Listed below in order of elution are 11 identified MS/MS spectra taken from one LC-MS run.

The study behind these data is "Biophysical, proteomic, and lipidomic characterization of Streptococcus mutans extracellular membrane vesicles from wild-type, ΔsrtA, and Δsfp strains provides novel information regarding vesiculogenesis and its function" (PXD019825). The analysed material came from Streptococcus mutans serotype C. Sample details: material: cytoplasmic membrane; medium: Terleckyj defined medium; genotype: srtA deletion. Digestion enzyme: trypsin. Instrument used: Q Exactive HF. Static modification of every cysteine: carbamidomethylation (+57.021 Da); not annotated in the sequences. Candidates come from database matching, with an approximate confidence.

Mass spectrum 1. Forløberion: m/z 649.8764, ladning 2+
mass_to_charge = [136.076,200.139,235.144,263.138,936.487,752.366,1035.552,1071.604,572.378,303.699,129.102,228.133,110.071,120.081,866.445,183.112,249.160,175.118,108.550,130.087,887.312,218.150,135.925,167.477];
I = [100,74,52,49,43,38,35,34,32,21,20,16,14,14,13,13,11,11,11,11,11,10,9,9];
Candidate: NLSGNQIGAIIAK [fairly high]
Share of listed intensity explained: 30%
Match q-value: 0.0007
Fragment ions: 129.102 [y1-H2O], 130.087 [y1-NH3], 200.139 [a2], 218.150 [y2], 228.133 [b2], 572.378 [y6], 1071.604 [y11]

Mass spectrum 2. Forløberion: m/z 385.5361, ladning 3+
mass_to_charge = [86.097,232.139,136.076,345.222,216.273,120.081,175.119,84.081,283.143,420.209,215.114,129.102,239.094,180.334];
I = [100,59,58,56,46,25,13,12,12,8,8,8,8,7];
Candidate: YFNGTNILGR [fairly high]
Share of listed intensity explained: 79%
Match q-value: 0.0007
Fragment ions: 86.097 [imm. L/I], 120.081 [imm. F], 136.076 [imm. Y], 175.119 [y1], 215.114 [y2-NH3], 232.139 [y2], 283.143 [a2], 345.222 [y3]

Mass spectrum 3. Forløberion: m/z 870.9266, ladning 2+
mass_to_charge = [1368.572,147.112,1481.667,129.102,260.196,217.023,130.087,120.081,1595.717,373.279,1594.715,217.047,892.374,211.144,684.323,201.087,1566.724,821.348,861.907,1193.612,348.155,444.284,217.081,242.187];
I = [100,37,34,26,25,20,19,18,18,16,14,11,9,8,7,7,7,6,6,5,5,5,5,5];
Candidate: EAFEAYRQEEDILK [fairly high]
Share of listed intensity explained: 81%
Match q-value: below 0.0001
Fragment ions: 120.081 [imm. F], 129.102 [y1-H2O], 130.087 [y1-NH3], 147.112 [y1], 201.087 [b2], 242.187 [y2-H2O], 260.196 [y2], 348.155 [b3], 373.279 [y3], 861.907 [prec-H2O^2], 1193.612 [y9], 1368.572 [b11], 1481.667 [b12], 1594.715 [b13], 1595.717 [b13 M+1]

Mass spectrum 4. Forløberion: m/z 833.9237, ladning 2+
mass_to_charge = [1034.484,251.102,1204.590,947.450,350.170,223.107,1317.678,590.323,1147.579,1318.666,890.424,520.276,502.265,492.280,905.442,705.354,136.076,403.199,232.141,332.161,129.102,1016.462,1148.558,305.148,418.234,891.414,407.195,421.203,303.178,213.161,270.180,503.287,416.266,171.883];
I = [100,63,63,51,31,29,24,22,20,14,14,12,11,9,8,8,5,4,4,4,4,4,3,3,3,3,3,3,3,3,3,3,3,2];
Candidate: SYVLGISGGQDSSLAGR [high]
Share of listed intensity explained: 90%
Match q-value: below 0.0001
Fragment ions: 136.076 [imm. Y], 213.161 [VL internal], 223.107 [a2], 232.141 [y2], 251.102 [b2], 270.180 [VLG internal], 303.178 [y3], 332.161 [b3-H2O], 350.170 [b3], 416.266 [y4], 492.280 [a5], 502.265 [b5-H2O], 503.287 [y5], 520.276 [b5], 590.323 [y6], 705.354 [y7], 890.424 [y9], 947.450 [y10], 1016.462 [y11-H2O], 1034.484 [y11], 1147.579 [y12], 1204.590 [y13], 1317.678 [y14]

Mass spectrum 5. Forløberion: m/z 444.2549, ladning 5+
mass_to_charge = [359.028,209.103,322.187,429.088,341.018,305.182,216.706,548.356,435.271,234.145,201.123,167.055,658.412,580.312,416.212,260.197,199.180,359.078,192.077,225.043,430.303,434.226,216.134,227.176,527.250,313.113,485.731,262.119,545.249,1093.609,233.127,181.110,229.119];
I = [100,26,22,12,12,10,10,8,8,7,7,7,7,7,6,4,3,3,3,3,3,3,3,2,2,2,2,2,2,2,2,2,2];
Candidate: AHIILPYHIKLDQLQEASK [fairly high]
Share of listed intensity explained: 32%
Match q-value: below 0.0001
Fragment ions: 181.110 [a2], 209.103 [b2], 216.134 [y2-H2O], 234.145 [y2], 305.182 [y3], 322.187 [b3], 416.212 [y4-H2O], 434.226 [y4], 435.271 [b4], 548.356 [b5]

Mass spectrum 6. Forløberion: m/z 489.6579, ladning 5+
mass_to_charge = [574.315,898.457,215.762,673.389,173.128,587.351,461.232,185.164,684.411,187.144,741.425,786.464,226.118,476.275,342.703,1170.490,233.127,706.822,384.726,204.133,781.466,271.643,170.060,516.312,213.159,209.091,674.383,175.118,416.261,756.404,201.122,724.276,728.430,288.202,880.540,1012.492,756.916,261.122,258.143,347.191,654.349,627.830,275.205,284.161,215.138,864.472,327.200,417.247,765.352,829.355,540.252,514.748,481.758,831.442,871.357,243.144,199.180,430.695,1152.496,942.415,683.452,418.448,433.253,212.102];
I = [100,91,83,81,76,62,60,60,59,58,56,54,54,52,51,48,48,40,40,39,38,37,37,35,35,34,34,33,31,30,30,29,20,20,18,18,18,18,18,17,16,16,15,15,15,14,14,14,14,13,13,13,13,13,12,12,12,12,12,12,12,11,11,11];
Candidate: NKPTFTPHTDTGDFVIVINAEK [fairly high]
Share of listed intensity explained: 22%
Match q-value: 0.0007
Fragment ions: 226.118 [b2-NH3], 243.144 [b2], 258.143 [y2-H2O], 327.200 [KPT internal], 347.191 [y3], 461.232 [y4], 574.315 [y5], 673.389 [y6], 706.822 [b13^2], 786.464 [y7]

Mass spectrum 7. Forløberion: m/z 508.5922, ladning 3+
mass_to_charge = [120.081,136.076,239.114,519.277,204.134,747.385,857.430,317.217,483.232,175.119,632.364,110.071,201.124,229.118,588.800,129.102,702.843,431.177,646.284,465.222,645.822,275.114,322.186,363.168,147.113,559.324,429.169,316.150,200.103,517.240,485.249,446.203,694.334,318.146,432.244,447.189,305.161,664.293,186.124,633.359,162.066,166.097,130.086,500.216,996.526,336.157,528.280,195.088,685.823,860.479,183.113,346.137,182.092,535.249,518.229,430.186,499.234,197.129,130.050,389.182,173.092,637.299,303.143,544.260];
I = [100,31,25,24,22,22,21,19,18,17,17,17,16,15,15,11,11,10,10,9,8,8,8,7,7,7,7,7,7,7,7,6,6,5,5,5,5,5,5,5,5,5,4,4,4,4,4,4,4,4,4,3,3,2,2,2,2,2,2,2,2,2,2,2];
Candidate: QAYTAELDLSDIGK [high]
Share of listed intensity explained: 40%
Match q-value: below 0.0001
Fragment ions: 129.102 [y1-H2O], 130.086 [y1-NH3], 136.076 [imm. Y], 147.113 [y1], 182.092 [b2-H2O], 186.124 [y2-H2O], 200.103 [b2], 204.134 [y2], 316.150 [DLS internal], 317.217 [y3], 318.146 [AYT-H2O internal], 336.157 [AYT internal], 346.137 [b3-NH3], 363.168 [b3], 431.177 [DLSD internal], 432.244 [y4], 446.203 [b4-H2O], 447.189 [b4-NH3], 517.240 [b5-H2O], 518.229 [b5-NH3], 519.277 [y5], 535.249 [b5], 632.364 [y6], 646.284 [b6-H2O], 664.293 [b6], 747.385 [y7], 860.479 [y8]

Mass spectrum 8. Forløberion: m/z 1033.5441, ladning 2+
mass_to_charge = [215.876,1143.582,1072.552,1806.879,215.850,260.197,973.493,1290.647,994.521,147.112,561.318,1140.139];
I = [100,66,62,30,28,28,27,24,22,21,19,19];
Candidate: SADRETTVIVAFTNTAELK [fairly high]
Share of listed intensity explained: 67%
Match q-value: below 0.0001
Fragment ions: 147.112 [y1], 260.197 [y2], 561.318 [y5], 973.493 [b9], 994.521 [y9], 1072.552 [b10], 1143.582 [b11], 1290.647 [b12], 1806.879 [b17]

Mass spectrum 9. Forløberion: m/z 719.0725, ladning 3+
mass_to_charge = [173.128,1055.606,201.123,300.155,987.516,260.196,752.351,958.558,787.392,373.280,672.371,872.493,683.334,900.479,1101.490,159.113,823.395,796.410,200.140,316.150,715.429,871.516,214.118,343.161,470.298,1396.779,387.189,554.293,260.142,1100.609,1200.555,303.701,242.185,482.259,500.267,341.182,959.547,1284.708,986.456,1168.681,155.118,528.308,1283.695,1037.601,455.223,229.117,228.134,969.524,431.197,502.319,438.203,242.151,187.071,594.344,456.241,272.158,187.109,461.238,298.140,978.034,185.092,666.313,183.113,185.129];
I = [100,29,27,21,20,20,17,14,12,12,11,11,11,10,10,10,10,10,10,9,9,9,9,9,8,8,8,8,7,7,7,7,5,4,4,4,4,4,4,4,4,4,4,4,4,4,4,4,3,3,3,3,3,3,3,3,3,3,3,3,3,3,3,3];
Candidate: TVDALMKLDLPSGVNVEIKL [high]
Share of listed intensity explained: 72%
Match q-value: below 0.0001
Fragment ions: 173.128 [a2], 183.113 [b2-H2O], 185.092 [PS internal], 185.129 [AL internal], 187.071 [DA internal], 201.123 [b2], 214.118 [VN internal], 229.117 [LD internal], 242.185 [y2-H2O], 260.142 [MK internal], 260.196 [y2], 298.140 [b3-H2O], 300.155 [DAL internal], 316.150 [b3], 341.182 [PSGV internal], 343.161 [NVE internal], 373.280 [y3], 387.189 [b4], 431.197 [DALM internal], 455.223 [PSGVN internal], 456.241 [NVEI internal], 470.298 [KLDL internal], 482.259 [b5-H2O], 500.267 [b5], 502.319 [y4], 528.308 [y10^2], 554.293 [PSGVNV internal], 715.429 [y6], 871.516 [y8], 872.493 [b8], 958.558 [y9], 969.524 [b9-H2O], 978.034 [y18^2], 987.516 [b9], 1037.601 [y10-H2O], 1055.606 [y10], 1100.609 [b10], 1168.681 [y11], 1283.695 [y12], 1284.708 [b12], 1396.779 [y13]
Likely also present: SVDSSIQIQVDYAGSFGDAAK, charge 3, m/z 720.01; its peaks: 187.109 [b2], 461.238 [y5], 752.351 [y8], 823.395 [y9], 986.456 [y10], 1101.490 [y11], 1200.555 [y12]

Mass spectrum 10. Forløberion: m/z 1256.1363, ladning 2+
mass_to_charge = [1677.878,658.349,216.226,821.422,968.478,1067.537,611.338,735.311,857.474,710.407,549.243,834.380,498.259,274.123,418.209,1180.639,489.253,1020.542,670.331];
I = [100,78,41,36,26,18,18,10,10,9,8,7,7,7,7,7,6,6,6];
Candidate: AAMAGFADVPGTEIIVFYPNGGVSK [fairly high]
Share of listed intensity explained: 77%
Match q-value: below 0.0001
Fragment ions: 274.123 [b3], 549.243 [b6], 611.338 [PGTEII internal], 658.349 [y7], 735.311 [b8], 821.422 [y8], 834.380 [b9], 968.478 [y9], 1067.537 [y10], 1180.639 [y11], 1677.878 [y16]

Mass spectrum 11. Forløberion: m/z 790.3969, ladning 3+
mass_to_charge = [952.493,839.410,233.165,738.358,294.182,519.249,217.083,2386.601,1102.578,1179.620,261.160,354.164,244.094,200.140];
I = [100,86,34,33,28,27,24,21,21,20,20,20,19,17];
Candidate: LFEEITQEAENILTSEIDFK [fairly high]
Share of listed intensity explained: 78%
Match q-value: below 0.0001
Fragment ions: 233.165 [a2], 244.094 [EN internal], 261.160 [b2], 294.182 [y2], 519.249 [b4], 738.358 [y6], 839.410 [y7], 952.493 [y8], 1179.620 [y10]